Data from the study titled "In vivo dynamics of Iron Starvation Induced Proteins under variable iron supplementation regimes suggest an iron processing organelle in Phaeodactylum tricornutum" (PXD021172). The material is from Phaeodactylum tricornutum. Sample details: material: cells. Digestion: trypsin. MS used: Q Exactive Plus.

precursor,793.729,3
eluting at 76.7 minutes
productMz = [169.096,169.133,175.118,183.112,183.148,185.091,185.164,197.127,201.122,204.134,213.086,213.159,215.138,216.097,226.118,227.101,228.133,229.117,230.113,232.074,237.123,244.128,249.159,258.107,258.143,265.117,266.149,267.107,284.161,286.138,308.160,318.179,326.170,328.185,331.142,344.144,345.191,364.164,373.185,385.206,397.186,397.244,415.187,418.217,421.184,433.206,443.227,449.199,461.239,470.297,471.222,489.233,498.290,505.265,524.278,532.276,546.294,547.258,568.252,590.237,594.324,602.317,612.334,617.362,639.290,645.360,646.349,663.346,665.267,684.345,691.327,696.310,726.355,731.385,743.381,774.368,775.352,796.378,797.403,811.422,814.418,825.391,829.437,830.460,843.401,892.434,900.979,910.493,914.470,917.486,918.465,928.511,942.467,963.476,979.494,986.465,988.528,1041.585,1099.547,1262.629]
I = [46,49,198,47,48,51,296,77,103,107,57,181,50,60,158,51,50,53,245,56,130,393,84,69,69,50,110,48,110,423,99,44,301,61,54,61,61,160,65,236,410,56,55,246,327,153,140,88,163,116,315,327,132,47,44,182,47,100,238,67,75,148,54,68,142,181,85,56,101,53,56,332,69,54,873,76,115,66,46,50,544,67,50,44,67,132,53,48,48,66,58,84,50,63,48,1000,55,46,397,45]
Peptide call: VIDGLFPSVLGGTC[Carbamidomethyl]AVPGAFGC[Carbamidomethyl]GK
Estimated probability: 90%
Also possible: n/a
Molecular formula: C106H167N27O31S2
Calculated mass: 2378.1763 Da
Matched intensity: 35%
Bond coverage: 17 of 23
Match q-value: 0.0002
Protein match: H(+)-transporting two-sector ATPase (PTTT1_LOCUS9686, A0A8J9X105)
Position in protein: 120-143
Precursor neutral mass: 2378.165 Da
Fragment matches: 185.16 is a2 | 204.13 is y2 | 213.16 is b2 | 216.10 is internal-GGT | 226.12 is internal-PGA | 228.13 is internal-LGG | 266.15 is internal-PSV-H2O | 284.16 is internal-PSV | 286.14 is internal-IDG | 318.18 is internal-GLF | 328.19 is b3 | 331.14 is internal-C[Carbamidomethyl]AV | 364.16 is y3 | 373.19 is internal-PGAF | 385.21 is b4 | 397.19 is y8 2+ | 397.24 is internal-PSVL | 421.18 is y4 | 433.21 is internal-DGLF | 470.30 is a5 | 498.29 is b5 | 568.25 is y5 | 590.24 is internal-PGAFGC[Carbamidomethyl] | 617.36 is a6 | 639.29 is y6 | 645.36 is b6 | 696.31 is y7 | 829.44 is b8 | 892.43 is y9 | 910.49 is b9-H2O | 928.51 is b9 | 963.48 is y10 | 1041.59 is b10